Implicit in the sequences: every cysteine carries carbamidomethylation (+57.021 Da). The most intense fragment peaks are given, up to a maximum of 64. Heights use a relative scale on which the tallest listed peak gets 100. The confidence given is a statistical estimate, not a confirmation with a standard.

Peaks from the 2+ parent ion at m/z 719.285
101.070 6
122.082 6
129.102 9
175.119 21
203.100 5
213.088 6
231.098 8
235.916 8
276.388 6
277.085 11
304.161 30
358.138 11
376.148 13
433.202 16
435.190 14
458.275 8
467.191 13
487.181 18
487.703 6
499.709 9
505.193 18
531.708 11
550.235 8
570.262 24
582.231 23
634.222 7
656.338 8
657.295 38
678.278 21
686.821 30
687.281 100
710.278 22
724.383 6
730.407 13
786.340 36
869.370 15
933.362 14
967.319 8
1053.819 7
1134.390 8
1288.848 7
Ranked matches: {"[Gln->pyro-Glu]-QYTEM[Oxidation]ESHEER": "high, 99%"}
Chemical formula: C58H84N16O25S; Calculated monoisotopic mass: 1436.5514 Da; Cleavages seen: 9 of 10; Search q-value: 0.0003; Measured neutral mass: 1436.555 Da
Fragment ions:
* 101.070 = imm Q
* 175.119 = y1
* 213.088 = int. TE-H2O
* 231.098 = int. TE
* 277.085 = int. EM[Oxidation]
* 304.161 = y2
* 358.138 = b3-H2O
* 376.148 = b3
* 433.202 = y3
* 435.190 = y7-CH4SO++
* 467.191 = y7++
* 487.181 = b4-H2O
* 499.709 = y8-CH4SO++
* 505.193 = b4
* 531.708 = y8++
* 550.235 = y9-CH4SO++
* 570.262 = y4
* 582.231 = y9++
* 634.222 = b5-H2O
* 657.295 = y5
* 687.281 = prec-CH4SO++
* 710.278 = prec-H2O++
* 786.340 = y6
* 869.370 = y7-CH4SO
* 933.362 = y7
* 1134.390 = b9

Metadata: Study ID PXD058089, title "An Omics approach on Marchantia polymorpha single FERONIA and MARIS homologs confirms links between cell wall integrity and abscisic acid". The sample was prepared from Marchantia polymorpha. Recorded for this sample: run type: fraction series; material: thallus with rhizoids; pooled conditions: Tak-1, Tak-2, Mpfer-1, Mpmri-1; extract: strong cation exchange fractionation; fraction: SCX fraction 6. The protease used was trypsin. Measured on Q Exactive Plus (HCD).